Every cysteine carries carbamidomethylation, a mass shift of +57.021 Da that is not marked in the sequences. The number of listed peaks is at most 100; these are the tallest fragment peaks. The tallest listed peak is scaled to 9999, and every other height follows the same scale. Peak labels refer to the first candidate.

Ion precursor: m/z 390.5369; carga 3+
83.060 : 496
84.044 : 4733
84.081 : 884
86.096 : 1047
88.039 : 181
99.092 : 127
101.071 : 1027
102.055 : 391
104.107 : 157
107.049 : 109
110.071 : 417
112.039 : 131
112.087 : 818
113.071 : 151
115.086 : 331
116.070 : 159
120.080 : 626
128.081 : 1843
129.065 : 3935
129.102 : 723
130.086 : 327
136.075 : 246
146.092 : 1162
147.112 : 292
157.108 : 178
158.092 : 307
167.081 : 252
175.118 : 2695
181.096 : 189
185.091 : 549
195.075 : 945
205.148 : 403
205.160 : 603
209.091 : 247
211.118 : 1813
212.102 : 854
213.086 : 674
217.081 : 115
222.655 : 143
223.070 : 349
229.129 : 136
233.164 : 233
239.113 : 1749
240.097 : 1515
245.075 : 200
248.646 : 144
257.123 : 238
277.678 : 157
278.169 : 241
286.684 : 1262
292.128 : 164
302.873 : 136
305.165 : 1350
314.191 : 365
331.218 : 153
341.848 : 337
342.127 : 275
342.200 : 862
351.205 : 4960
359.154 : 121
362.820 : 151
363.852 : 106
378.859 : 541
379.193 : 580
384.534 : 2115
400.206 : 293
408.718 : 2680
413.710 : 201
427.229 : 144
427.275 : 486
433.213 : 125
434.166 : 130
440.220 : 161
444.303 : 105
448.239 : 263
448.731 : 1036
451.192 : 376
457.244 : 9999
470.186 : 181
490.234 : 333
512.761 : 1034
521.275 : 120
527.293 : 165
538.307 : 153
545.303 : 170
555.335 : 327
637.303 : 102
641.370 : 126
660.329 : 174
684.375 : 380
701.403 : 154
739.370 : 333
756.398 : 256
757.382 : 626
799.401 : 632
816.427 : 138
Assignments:
- 457.244: y7^2
- 351.205: y5^2
- 84.044: Imm-E-18
- 175.118: y1
- 408.718: y6^2
- 384.534: precursor-18^3
- 239.113: b2-18
- 240.097: b2-17
- 305.165: y7^3
- 286.684: y4^2
- 86.096: Imm-L/I
- 448.731: y7-17^2
- 512.761: y8-17^2
- 101.071: a1
- 342.200: y5-18^2
- 112.087: Imm-R-17
- 213.086: internal PD
- 799.401: y6-17
- 185.091: internal PD-28
- 427.275: y3-17
- 102.055: Imm-E
- 684.375: y5-17
- 451.192: b4-18
- 314.191: y2-17
- 739.370: internal PDEQLR
- 555.335: y4-17
- 158.092: y1-17
- 400.206: y6-17^2
- 342.127: internal PDE
- 448.239: y7-18^2
- 278.169: y4-17^2
- 257.123: b2
- 245.075: internal DE
- 470.186: internal QPDE
- 88.039: Imm-D
- 157.108: y1-18
- 527.293: internal EQLR
- 701.403: y5
- 331.218: y2
- 222.655: y3^2
- 816.427: y6
- 229.129: a2
- 521.275: y8^2
- 217.081: internal DE-28
- 444.303: y3
Ranking:
* QQPDEQLRR (0.99)
Mods: none | Chemical formula: C47H80N18O17 | Theoretical neutral mass: 1168.5949 Da | Error: -5.1 ppm | Matched intensity: 67% | Cleavages seen: 8 of 8 | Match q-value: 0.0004 | Protein: Heterogeneous nuclear ribonucleoprotein L (Hnrnpl, Q8R081) | Location: 20-28

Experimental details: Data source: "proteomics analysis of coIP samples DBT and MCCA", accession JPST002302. Organism of origin: Mus musculus. The sample: genotype: wild type; treatment: anti-DBT antibody pull-down. Digestion was done with trypsin. Instrument used: Q Exactive. Fragmentation used: HCD.